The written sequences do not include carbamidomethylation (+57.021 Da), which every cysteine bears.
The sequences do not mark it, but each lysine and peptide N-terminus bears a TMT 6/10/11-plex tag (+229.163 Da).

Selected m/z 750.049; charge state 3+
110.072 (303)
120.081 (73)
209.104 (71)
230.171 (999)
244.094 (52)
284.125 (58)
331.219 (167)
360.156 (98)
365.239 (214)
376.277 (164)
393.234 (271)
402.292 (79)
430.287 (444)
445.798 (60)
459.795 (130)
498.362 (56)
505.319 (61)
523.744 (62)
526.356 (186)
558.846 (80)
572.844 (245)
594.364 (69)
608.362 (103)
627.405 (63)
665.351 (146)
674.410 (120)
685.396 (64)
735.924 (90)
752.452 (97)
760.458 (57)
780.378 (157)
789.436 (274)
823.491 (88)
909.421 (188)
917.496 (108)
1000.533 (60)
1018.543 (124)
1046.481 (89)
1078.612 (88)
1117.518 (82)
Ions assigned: 230.171 (tag ion) | 430.287 (b2) | 110.072 (H immonium) | 789.436 (b5) | 909.421 (y5) | 331.219 (b1) | 376.277 (y1) | 780.378 (y4) | 665.351 (y3) | 1018.543 (b7) | 674.410 (b4) | 917.496 (b6) | 360.156 (internal PFN(deam)) | 1046.481 (y6) | 1117.518 (y7) | 402.292 (a2) | 120.081 (F immonium) | 209.104 (internal AH) | 523.744 (y6^2) | 505.319 (y2) | 1000.533 (b7-H2O) | 244.094 (internal N(deam)Q)
Putative peptide: TVPFN(deam)QTIAHEDCQ(deam)K (confidence 95%)
PTMs: deamidation on N5 and deamidation on Q14 | Formula: C92[13C]8H156N22[15N]2O32S | Theoretical neutral mass: 2247.1247 Da | Explained intensity: 66% | Species: Mus musculus | Observed mass: 2247.125 Da

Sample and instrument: The origin of the sample is Mus musculus.